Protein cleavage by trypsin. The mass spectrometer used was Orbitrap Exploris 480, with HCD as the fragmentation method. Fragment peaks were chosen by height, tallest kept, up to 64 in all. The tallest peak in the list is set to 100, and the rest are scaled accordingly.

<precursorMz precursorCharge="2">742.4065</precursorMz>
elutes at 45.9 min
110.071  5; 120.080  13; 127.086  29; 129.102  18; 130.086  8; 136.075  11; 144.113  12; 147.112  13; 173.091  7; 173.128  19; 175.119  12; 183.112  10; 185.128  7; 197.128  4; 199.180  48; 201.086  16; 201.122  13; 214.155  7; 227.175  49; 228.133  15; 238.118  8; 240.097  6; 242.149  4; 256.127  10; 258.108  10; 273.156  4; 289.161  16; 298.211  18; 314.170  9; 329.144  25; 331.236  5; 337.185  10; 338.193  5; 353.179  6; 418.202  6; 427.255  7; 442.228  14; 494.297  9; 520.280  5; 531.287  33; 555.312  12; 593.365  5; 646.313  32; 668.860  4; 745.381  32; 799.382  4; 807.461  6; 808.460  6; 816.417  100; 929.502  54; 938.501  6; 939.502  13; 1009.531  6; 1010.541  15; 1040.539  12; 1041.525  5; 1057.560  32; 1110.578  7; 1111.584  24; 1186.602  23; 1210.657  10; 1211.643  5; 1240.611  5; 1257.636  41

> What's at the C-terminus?
Residue: arginine (R).

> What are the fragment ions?
y1 (175.119), y2 (289.161), y3 (418.202), y4 (531.287), y5 (646.313), y6 (745.381), y7 (816.417), y8 (929.502), y9 (1057.560), y10 (1186.602), y11 (1257.636), b2 (227.175), b3 (298.211), b4 (427.255), b5 (555.312), y9-NH3 (1040.539), y9-H2O++ (520.280), y11-NH3 (1240.611), a2 (199.180), int AE-CO (173.091), int LA (185.128), int AE (201.086), int QI-CO (214.155), int EQ-H2O (240.097), int QI (242.149), int EQ (258.108), int LAE (314.170), int AEQ (329.144), int LAEQ (442.228)

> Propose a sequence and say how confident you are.
LLAEQIAVDLENR (prob. 99%)

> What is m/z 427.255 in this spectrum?
m/z: 427.255 | Ion: b4 | Description: the first 4 residues (LLAE), charge 1+